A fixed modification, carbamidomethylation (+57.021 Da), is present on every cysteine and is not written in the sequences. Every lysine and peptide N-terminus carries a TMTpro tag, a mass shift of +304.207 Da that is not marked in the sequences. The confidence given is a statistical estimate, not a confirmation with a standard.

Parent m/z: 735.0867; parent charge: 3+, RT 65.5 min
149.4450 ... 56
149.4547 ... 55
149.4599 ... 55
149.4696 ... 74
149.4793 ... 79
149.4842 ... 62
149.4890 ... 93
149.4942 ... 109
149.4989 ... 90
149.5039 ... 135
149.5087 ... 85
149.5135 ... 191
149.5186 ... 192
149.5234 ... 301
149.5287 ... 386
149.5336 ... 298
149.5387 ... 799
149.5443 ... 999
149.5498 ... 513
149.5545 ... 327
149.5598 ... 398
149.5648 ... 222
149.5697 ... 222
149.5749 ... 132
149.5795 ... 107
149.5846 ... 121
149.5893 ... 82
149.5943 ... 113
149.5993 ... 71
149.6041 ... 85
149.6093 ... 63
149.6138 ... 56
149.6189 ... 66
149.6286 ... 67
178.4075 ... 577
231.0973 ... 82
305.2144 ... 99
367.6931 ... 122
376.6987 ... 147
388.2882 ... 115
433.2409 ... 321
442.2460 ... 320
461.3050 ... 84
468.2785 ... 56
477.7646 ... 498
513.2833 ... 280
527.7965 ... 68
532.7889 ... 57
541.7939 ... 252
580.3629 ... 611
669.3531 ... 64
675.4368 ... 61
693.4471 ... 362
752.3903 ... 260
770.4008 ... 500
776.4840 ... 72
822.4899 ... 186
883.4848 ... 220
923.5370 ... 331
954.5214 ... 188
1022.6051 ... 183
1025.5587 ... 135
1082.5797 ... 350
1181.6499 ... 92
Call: YGGSTIAAGVVTEIKE
ID confidence: high
Modified residues: only the fixed ones | Molecular formula: C86[13C]14H165N19[15N]4O31 | Calculated mass: 2202.2393 Da | Error: -0.5 ppm | Intensity explained: 28% | Backbone bonds with an ion: 12 of 15 | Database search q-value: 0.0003 | Protein match: HBS1-like protein (HBS1L, Q9Y450) | Taxon: Homo sapiens | Order taken from the database: G2-S4, K15-E16
Peak labels: 580.3629 -> y2 +KE, 693.4471 -> y3 +I, 822.4899 -> y4 +E, 923.5370 -> y5 +T, 1022.6051 -> y6 +V, 468.2785 -> b1 +Y, 669.3531 -> b4 +GGS, 770.4008 -> b5 +T, 883.4848 -> b6 +I, 954.5214 -> b7 +A, 1025.5587 -> b8 +A, 1082.5797 -> b9 +G, 1181.6499 -> b10 +V, 675.4368 -> y3-H2O, 752.3903 -> b5-H2O, 776.4840 -> internal-TEIK, 305.2144 -> cleaved tag

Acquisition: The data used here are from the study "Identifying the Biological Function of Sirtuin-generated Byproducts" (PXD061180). Sample species: Homo sapiens. Experimental condition: strain: HCT116; material: cell lysate; extract: soluble fraction after 48-58 °C heat gradient; multiplexed treatments: water control, O-acetyl-ADP-ribose, ADP-ribose, nicotinamide, NAD, AMP (1 mM each). Proteins were proteolysed with trypsin. Measured on Orbitrap Fusion Lumos (HCD).